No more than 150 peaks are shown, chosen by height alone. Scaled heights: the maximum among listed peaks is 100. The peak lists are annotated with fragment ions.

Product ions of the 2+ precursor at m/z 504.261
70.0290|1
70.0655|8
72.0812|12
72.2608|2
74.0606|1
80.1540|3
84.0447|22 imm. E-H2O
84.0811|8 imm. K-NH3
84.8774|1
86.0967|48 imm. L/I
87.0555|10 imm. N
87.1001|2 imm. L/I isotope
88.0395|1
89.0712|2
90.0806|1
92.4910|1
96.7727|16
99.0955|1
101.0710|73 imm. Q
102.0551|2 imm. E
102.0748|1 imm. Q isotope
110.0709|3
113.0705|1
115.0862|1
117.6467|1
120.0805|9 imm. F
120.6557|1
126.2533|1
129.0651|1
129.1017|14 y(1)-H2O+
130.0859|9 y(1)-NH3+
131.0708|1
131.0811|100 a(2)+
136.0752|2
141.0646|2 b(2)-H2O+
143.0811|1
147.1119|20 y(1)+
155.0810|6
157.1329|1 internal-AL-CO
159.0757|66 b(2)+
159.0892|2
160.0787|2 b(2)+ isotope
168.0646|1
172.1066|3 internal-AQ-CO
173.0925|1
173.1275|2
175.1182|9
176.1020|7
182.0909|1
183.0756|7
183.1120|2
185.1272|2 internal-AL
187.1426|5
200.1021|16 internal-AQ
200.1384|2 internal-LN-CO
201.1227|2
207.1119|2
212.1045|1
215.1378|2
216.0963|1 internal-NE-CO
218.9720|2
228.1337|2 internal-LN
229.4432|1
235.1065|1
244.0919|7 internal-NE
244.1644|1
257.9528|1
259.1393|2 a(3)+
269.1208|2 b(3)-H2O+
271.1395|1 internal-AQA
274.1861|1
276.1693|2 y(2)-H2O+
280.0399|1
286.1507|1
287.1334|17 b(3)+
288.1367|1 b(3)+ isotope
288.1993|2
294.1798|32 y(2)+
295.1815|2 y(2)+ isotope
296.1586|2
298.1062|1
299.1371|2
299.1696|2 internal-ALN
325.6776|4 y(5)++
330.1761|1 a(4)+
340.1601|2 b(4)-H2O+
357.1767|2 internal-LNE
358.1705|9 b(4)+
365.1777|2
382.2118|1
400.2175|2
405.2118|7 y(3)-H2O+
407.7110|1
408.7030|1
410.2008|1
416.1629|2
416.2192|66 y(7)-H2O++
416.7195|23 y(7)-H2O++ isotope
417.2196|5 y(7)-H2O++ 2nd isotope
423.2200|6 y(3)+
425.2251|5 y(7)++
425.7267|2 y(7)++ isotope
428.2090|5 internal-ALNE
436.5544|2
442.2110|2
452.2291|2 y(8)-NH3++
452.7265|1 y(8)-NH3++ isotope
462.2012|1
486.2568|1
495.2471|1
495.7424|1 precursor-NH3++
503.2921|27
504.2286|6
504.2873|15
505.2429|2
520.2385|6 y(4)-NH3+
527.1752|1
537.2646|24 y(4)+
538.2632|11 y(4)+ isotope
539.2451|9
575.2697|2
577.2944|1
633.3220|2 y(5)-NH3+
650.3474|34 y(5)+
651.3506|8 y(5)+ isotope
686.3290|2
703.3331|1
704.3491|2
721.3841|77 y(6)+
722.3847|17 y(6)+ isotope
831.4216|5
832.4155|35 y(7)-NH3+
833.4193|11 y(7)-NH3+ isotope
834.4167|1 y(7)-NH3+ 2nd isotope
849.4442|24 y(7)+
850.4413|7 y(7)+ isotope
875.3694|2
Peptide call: SAQALNEFK
Confidence in the match: 99%
Mods: none; Calculated monoisotopic mass: 1006.5084 Da; Neutral mass: 1006.507 Da

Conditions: Conditions of this sample: organism: Synechococcus; treatment: cyanophage infection. Protease: trypsin. Spectra were acquired by HCD fragmentation; the instrument was Q Exactive.